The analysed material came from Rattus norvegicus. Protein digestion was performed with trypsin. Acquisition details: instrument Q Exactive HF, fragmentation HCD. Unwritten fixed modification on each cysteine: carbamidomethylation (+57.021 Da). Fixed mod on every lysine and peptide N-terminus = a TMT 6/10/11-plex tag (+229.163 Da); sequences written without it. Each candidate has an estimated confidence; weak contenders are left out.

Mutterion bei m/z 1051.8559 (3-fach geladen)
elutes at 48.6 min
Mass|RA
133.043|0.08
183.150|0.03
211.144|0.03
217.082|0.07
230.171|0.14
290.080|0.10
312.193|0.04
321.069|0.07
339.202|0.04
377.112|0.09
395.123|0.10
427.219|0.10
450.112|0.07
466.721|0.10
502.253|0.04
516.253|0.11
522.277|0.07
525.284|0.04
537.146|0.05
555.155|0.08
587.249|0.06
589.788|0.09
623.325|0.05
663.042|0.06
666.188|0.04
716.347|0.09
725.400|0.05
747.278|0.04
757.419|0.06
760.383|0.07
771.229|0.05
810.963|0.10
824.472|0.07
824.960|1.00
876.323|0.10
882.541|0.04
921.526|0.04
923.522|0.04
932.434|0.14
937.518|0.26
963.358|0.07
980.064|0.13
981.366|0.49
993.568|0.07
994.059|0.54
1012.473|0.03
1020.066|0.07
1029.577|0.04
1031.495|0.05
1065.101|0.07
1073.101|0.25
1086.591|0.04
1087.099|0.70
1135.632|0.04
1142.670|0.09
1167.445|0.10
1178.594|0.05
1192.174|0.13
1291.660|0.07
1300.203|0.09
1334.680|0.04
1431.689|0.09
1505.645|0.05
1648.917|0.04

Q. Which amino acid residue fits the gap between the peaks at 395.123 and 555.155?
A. A gap of 160.032 fits cysteine (C) with carbamidomethylation, residue mass 160.031.

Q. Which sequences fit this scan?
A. YETHGDVFIKPQLWPLTDCCES, secure

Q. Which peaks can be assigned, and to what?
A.
- y3, 395.12
- y4, 555.16
- y6, 771.23
- y8, 981.37
- y9, 1167.45
- y12, 1505.65
- b2, 522.28
- b3, 623.33
- b4, 760.38
- b6, 932.43
- b6(2+), 466.72
- b7, 1031.50
- b7(2+), 516.25
- b8(2+), 589.79
- b9, 1291.66
- b10, 1648.92
- b10(2+), 824.96
- b12(2+), 937.52
- b13(2+), 994.06
- b14(2+), 1087.10
- b15(2+), 1135.63
- b16(2+), 1192.17
- b18(2+), 1300.20
- y2-H2O, 217.08
- y3-H2O, 377.11
- y4-H2O, 537.15
- y8-H2O, 963.36
- int. PL-CO, 183.15
- int. PL, 211.14
- int. CE, 290.08
- int. PLT, 312.19
- int. CC, 321.07
- int. PQL, 339.20
- int. PLTD, 427.22
- int. CCE, 450.11
- int. PQLW, 525.28
- int. PLTDC, 587.25
- int. PLTDCC, 747.28
- immonium C(cam), 133.04
- tag ion, 230.17

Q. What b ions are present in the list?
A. b2, b3, b4, b6, b7, b8, b9, b10, b12, b13, b14, b15, b16 and b18.

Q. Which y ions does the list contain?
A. y3, y4, y6, y8, y9 and y12.